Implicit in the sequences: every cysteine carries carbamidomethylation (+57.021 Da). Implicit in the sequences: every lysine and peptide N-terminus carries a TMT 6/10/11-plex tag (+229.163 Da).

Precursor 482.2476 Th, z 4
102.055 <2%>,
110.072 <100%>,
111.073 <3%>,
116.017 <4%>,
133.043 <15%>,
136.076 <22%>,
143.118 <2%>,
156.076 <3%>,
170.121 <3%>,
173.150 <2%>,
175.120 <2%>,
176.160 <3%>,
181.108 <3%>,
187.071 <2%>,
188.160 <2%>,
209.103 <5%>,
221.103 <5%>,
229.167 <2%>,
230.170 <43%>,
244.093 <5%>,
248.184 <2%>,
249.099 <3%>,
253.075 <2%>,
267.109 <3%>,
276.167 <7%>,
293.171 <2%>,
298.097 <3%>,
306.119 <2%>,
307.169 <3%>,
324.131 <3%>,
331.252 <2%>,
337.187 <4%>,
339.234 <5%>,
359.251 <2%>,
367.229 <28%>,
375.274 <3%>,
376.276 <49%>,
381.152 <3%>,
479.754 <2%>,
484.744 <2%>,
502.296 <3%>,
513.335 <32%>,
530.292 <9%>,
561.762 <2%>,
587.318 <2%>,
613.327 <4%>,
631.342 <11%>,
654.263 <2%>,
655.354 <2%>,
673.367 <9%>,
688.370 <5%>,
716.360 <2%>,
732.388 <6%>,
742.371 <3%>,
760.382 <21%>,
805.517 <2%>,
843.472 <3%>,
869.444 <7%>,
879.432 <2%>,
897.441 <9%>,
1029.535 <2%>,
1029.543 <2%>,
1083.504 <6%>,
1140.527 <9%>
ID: HYTEHADGLCHK 99%
Mods: only the fixed ones
Chemical formula: C78[13C]8H130N22[15N]2O24S
Monoisotopic mass: 1924.9620 Da
Precursor mass error: -0.3 ppm
Matched intensity: 88%
Cleavages seen: 11 of 11
Source protein: Tyrosine-protein kinase Yes (YES1, P07947)
Residues: 239-250
Precursor neutral mass: 1924.961 Da
Residues the ladder does not order: none
Peak labels: imm. H at 110.072 | y1 at 376.276 | tag ion at 230.170 | y2 at 513.335 | b1 at 367.229 | imm. Y at 136.076 | b4 at 760.382 | imm. C(cam) at 133.043 | b3 at 631.342 | y3 at 673.367 | b8 at 1140.527 | b2 at 530.292 | b5 at 897.441 | a5 at 869.444 | b7 at 1083.504 | a4 at 732.388 | int(ADG) at 244.093 | a1 at 339.234 | int(HA) at 209.103 | b3-H2O at 613.327 | y3^2 at 337.187 | b4-H2O at 742.371 | b3-H2O^2 at 307.169 | int(EH-H2O) at 249.099 | int(HA-CO) at 181.108 | int(HAD) at 324.131 | int(EH) at 267.109 | imm. H isotope at 111.073 | int(CH) at 298.097 | y5 at 843.472 | int(HADG) at 381.152 | a2 at 502.296 | b8-H2O^2 at 561.762 | imm. E at 102.055 | int(AD) at 187.071 | b6^2 at 484.744 | y3-H2O at 655.354 | b5-H2O at 879.432 | y7 at 1029.535 | y1-NH3 at 359.251 | y6^2 at 479.754

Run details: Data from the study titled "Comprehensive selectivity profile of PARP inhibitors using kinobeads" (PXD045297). Derived from Homo sapiens. The digest was prepared with trypsin.